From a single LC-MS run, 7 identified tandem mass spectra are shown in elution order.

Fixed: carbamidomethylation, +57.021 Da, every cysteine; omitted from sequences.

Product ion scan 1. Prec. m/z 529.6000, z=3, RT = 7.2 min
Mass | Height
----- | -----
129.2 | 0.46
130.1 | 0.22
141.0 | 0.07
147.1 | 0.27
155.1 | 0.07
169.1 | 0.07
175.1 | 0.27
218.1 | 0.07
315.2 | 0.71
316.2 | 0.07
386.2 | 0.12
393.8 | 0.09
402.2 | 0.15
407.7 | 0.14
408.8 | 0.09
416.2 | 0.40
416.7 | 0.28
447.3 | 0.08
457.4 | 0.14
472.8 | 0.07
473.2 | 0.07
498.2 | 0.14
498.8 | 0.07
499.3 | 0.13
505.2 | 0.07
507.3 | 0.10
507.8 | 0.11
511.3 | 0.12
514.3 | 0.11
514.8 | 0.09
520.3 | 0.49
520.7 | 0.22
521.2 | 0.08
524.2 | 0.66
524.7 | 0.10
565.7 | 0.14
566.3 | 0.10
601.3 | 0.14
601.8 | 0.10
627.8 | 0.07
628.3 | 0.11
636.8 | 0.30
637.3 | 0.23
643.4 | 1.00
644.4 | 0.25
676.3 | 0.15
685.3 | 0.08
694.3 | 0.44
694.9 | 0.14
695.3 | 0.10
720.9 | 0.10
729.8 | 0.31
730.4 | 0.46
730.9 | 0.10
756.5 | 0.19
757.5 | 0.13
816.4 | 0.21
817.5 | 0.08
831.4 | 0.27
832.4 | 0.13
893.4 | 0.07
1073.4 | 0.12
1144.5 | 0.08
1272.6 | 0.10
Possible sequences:
1. KADESYHIGEAAPAK (prob. 0.99)
Backbone bonds with an ion: 8 of 14 | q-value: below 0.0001 | Protein's organism: Nitrosopumilus maritimus
Ions assigned: [(147.1, "y1"), (218.1, "y2"), (386.2, "y4"), (457.4, "y5"), (643.4, "y7"), (756.5, "y8"), (893.4, "y9"), (447.3, "y9 2+"), (729.8, "y14 2+"), (831.4, "b7"), (416.2, "b7 2+"), (473.2, "b8 2+"), (565.7, "b10 2+"), (601.3, "b11 2+"), (129.2, "y1-H2O"), (514.3, "b5-NH3"), (315.2, "y3 or b3"), (636.8, "y12 2+ or b12 2+"), (676.3, "b6-H2O or b13-H2O 2+"), (694.3, "b6 or y13 2+"), (720.9, "b14 2+ or y14-H2O 2+"), (1272.6, "b12 or y12"), (644.4, "y7 isotope"), (832.4, "b7 isotope")]

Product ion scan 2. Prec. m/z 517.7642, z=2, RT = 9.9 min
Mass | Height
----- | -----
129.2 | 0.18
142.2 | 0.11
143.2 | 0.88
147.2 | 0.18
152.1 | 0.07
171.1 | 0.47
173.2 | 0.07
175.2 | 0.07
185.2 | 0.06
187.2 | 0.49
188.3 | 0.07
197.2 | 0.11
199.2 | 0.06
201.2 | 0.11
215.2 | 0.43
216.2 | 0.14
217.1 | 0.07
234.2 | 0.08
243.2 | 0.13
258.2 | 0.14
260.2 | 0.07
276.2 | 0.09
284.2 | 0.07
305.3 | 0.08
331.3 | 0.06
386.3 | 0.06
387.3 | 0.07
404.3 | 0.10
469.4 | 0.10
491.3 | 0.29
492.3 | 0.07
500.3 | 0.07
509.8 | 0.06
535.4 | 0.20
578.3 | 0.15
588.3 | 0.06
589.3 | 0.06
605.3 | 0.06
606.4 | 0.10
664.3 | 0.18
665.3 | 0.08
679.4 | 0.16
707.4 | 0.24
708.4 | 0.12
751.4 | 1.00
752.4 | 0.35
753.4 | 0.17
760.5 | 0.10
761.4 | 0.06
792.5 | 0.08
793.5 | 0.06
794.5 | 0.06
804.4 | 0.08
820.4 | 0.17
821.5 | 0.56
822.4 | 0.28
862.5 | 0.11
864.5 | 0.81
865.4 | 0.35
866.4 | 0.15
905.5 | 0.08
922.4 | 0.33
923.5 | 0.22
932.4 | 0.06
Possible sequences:
1. AVISEMQEK (prob. 0.99)
Backbone bonds with an ion: 7 of 8 | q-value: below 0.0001 | Protein's organism: Nitrosopumilus maritimus
Ions assigned: [(147.2, "y1"), (276.2, "y2"), (404.3, "y3"), (535.4, "y4"), (664.3, "y5"), (751.4, "y6"), (864.5, "y7"), (171.1, "b2"), (284.2, "b3"), (500.3, "b5"), (129.2, "y1-H2O"), (258.2, "y2-H2O"), (386.3, "y3-H2O"), (387.3, "y3-NH3"), (143.2, "a2"), (665.3, "y5 isotope"), (752.4, "y6 isotope"), (865.4, "y7 isotope")]

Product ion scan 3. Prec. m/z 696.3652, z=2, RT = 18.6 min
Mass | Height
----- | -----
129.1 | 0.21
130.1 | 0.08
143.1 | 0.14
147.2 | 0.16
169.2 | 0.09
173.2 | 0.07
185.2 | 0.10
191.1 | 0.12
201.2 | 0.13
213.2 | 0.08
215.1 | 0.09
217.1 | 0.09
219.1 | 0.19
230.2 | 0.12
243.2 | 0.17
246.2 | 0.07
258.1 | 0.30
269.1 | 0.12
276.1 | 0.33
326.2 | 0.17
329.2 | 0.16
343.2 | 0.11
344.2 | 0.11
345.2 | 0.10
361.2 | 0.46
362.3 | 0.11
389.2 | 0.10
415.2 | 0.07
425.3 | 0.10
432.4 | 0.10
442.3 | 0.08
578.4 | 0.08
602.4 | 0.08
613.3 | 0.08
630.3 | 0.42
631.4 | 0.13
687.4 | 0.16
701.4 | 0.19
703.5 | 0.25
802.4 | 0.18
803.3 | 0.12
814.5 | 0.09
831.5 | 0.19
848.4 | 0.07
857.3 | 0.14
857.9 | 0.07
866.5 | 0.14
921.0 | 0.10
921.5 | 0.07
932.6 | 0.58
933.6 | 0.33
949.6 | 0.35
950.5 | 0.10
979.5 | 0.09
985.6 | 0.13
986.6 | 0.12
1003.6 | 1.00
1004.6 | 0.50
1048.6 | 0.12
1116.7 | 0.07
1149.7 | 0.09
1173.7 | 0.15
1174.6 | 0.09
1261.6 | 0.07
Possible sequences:
1. MSGIATQTNELVK (prob. 0.99)
Backbone bonds with an ion: 9 of 12 | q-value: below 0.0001 | Protein's organism: Nitrosopumilus maritimus
Ions assigned: [(147.2, "y1"), (246.2, "y2"), (602.4, "y5"), (703.5, "y6"), (831.5, "y7"), (932.6, "y8"), (1003.6, "y9"), (1116.7, "y10"), (1173.7, "y11"), (219.1, "b2"), (276.1, "b3"), (389.2, "b4"), (129.1, "y1-H2O"), (814.5, "y7-NH3"), (985.6, "y9-H2O"), (201.2, "b2-H2O"), (258.1, "b3-H2O"), (442.3, "b5-H2O"), (191.1, "a2"), (361.2, "a4"), (432.4, "a5"), (687.4, "precursor-H2O 2+"), (933.6, "y8 isotope"), (1004.6, "y9 isotope"), (1174.6, "y11 isotope")]

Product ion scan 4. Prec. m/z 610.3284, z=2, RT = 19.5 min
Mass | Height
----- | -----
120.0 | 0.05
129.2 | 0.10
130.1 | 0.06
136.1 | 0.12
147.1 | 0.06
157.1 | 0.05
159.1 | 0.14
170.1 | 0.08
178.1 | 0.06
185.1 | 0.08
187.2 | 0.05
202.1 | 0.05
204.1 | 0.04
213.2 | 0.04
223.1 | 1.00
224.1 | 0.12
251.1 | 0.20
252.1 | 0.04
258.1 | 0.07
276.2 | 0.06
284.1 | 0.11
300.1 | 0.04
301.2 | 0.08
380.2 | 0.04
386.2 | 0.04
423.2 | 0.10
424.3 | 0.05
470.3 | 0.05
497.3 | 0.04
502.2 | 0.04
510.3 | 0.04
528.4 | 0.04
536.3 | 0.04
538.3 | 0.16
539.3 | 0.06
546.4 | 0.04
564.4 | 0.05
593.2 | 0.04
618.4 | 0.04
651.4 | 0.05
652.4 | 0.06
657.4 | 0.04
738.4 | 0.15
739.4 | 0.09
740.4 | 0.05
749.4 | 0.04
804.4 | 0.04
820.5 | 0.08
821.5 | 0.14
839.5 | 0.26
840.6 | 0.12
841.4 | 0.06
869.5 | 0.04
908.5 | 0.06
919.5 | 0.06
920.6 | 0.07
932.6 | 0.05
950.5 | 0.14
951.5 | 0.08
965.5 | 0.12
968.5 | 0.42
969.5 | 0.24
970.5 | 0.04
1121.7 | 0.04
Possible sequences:
1. NSVVAMGSVVTR (prob. 0.90)
Backbone bonds with an ion: 6 of 11 | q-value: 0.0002 | Protein's organism: Nitrosopumilus maritimus
Ions assigned: [(276.2, "y2"), (618.4, "y6"), (749.4, "y7"), (820.5, "y8"), (919.5, "y9"), (202.1, "b2"), (301.2, "b3"), (157.1, "y1-H2O"), (258.1, "y2-H2O"), (185.1, "b2-NH3"), (284.1, "b3-NH3")]

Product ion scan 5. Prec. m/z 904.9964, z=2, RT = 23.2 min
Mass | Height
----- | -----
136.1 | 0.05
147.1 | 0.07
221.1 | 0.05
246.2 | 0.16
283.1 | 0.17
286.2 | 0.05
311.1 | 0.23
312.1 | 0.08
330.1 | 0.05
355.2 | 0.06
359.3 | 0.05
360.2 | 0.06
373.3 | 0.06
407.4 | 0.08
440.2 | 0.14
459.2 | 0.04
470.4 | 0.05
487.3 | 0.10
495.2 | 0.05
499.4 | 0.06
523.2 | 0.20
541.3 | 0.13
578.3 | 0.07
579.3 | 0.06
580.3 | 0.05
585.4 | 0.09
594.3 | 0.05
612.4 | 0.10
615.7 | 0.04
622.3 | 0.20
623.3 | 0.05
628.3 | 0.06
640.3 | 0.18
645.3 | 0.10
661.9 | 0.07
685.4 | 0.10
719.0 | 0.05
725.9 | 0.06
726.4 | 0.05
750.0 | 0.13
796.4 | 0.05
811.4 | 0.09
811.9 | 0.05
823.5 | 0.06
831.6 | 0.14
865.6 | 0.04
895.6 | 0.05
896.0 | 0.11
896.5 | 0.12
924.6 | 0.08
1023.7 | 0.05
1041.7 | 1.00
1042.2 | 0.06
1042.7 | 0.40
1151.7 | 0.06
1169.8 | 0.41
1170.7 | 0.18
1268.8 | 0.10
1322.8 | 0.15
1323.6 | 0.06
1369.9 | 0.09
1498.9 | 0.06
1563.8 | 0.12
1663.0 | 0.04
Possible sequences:
1. YFETVKPISQEQIVK (prob. 0.99)
Backbone bonds with an ion: 11 of 14 | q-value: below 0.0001 | Protein's organism: Nitrosopumilus maritimus
Ions assigned: [(147.1, "y1"), (246.2, "y2"), (359.3, "y3"), (487.3, "y4"), (831.6, "y7"), (1041.7, "y9"), (1169.8, "y10"), (585.4, "y10 2+"), (1268.8, "y11"), (1369.9, "y12"), (685.4, "y12 2+"), (1498.9, "y13"), (750.0, "y13 2+"), (311.1, "b2"), (440.2, "b3"), (541.3, "b4"), (640.3, "b5"), (865.6, "b7"), (1322.8, "b11"), (661.9, "b11 2+"), (725.9, "b12 2+"), (1563.8, "b13"), (1663.0, "b14"), (470.4, "y4-NH3"), (407.4, "y7-H2O 2+"), (1023.7, "y9-H2O"), (1151.7, "y10-H2O"), (523.2, "b4-H2O"), (622.3, "b5-H2O"), (283.1, "a2"), (612.4, "a5"), (896.0, "precursor-H2O 2+"), (1170.7, "y10 isotope"), (1323.6, "b11 isotope")]

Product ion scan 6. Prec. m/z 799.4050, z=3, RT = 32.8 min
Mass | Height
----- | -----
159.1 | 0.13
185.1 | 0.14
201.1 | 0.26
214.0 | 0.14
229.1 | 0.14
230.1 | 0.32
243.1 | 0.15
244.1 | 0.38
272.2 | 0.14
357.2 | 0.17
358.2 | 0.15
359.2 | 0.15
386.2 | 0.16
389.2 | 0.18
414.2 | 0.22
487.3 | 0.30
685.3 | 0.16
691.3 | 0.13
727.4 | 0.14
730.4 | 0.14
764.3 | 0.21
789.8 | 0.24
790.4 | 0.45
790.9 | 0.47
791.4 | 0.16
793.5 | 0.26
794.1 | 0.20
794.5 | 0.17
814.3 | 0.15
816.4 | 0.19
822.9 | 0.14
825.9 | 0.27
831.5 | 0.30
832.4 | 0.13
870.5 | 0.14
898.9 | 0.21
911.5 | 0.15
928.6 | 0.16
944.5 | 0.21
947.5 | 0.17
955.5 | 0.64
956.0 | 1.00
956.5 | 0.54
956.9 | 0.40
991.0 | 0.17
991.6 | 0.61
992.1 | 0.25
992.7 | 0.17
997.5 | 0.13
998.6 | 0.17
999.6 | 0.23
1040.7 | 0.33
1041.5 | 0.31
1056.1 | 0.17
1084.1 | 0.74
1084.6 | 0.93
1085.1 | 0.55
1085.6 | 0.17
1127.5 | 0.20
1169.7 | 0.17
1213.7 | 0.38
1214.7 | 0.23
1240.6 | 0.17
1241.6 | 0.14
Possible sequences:
1. TKGEAPGIDLAFDHIGQTHFNK (prob. 0.90)
Backbone bonds with an ion: 6 of 21 | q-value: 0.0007 | Protein's organism: Nitrosopumilus maritimus
Ions assigned: [(831.5, "y7"), (944.5, "y8"), (764.3, "y13 2+"), (955.5, "y17 2+"), (991.0, "y18 2+"), (1084.1, "y20 2+"), (230.1, "b2"), (487.3, "b5"), (243.1, "y2-H2O"), (814.3, "y7-NH3"), (244.1, "b5 2+ or y2-NH3"), (793.5, "precursor-H2O 3+"), (832.4, "y7 isotope")]

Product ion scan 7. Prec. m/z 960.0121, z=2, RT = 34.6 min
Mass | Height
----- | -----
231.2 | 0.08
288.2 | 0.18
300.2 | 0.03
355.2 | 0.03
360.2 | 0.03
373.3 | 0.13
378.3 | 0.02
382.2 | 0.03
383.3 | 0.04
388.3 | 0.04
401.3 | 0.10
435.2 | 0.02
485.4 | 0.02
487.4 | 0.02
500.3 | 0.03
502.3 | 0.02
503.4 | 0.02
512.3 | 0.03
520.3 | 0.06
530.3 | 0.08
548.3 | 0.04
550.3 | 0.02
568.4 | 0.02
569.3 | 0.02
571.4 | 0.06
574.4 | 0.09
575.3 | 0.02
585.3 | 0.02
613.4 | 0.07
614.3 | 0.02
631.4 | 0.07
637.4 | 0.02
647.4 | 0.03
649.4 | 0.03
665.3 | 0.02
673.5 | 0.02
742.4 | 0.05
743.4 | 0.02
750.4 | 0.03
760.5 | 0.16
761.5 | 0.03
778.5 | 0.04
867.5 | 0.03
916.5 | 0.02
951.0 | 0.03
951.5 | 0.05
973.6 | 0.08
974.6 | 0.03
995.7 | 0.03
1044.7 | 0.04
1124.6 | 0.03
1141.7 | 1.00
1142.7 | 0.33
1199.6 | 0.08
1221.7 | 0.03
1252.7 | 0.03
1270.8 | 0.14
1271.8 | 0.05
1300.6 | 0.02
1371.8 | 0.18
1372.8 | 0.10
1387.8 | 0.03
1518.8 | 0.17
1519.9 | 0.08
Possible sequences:
1. TEGIFTEPAGGVSVSVLQK (prob. 0.99)
Backbone bonds with an ion: 13 of 18 | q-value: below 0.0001 | Protein's organism: Nitrosopumilus maritimus
Ions assigned: [(388.3, "y3"), (487.4, "y4"), (574.4, "y5"), (673.5, "y6"), (760.5, "y7"), (973.6, "y10"), (1044.7, "y11"), (1141.7, "y12"), (571.4, "y12 2+"), (1270.8, "y13"), (1371.8, "y14"), (1518.8, "y15"), (231.2, "b2"), (288.2, "b3"), (401.3, "b4"), (548.3, "b5"), (649.4, "b6"), (778.5, "b7"), (742.4, "y7-H2O"), (1124.6, "y12-NH3"), (1252.7, "y13-H2O"), (383.3, "b4-H2O"), (530.3, "b5-H2O"), (631.4, "b6-H2O"), (373.3, "a4"), (520.3, "a5"), (750.4, "a7"), (951.0, "precursor-H2O 2+"), (575.3, "y5 isotope"), (761.5, "y7 isotope"), (974.6, "y10 isotope"), (1142.7, "y12 isotope"), (1271.8, "y13 isotope"), (1372.8, "y14 isotope"), (1519.9, "y15 isotope")]

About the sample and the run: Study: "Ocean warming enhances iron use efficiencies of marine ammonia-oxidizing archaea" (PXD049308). The sample material stems from Nitrosopumilus maritimus SCM1. The study asks how growth temperature and iron availability interact to shape iron requirements and iron use efficiency in the marine ammonia-oxidizing archaeon Nitrosopumilus maritimus SCM1. Cultures were grown at 23, 27 and 32 °C under low-iron (250 nM) and high-iron (1.25 µM) conditions, and whole-cell proteomes were compared. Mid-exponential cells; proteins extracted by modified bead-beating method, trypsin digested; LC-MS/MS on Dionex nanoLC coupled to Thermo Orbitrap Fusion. Experimental condition: strain: SCM1; material: whole cells; medium: trace metal clean medium with 1 mM ammonia. Cleavage enzyme: trypsin. The experiment used Orbitrap Fusion as its mass spectrometer. Fragments were measured at unit resolution, so match them within 0.5 m/z.